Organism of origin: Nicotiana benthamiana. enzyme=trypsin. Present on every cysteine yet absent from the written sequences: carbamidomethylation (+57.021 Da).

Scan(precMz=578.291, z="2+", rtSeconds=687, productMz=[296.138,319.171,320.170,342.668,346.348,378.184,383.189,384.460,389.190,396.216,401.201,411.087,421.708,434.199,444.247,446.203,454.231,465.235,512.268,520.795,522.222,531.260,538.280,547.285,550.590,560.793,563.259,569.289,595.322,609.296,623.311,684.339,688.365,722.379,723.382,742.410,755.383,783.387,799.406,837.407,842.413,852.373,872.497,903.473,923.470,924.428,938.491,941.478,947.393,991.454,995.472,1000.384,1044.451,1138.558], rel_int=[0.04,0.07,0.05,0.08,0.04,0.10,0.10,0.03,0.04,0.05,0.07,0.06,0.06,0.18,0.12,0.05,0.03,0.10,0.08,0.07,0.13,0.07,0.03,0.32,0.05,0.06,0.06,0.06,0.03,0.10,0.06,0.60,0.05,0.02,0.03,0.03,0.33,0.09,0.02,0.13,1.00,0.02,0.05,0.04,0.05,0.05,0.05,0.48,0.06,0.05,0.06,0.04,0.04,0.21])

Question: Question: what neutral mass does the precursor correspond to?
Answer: Take the m/z, subtract 1.00728, multiply what remains by 2, and you get 1154.567 Da.

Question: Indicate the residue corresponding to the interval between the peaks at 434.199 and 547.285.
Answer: Gap 113.086: leucine or isoleucine (L/I), residue mass 113.084.

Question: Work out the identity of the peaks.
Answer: 319.171 -> y3; 434.199 -> y4; 547.285 -> y5; 684.339 -> y6; 755.383 -> y7; 842.413 -> y8; 421.708 -> y8++; 941.478 -> y9; 401.201 -> b4; 609.296 -> b6; 722.379 -> b7; 837.407 -> b8; 924.428 -> b9; 923.470 -> y9-H2O; 512.268 -> y10-NH3++; 383.189 -> b4-H2O; 454.231 -> b5-H2O; 569.289 -> parent-H2O++

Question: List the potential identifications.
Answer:
1. DVVSAHLDSGR, probability 99%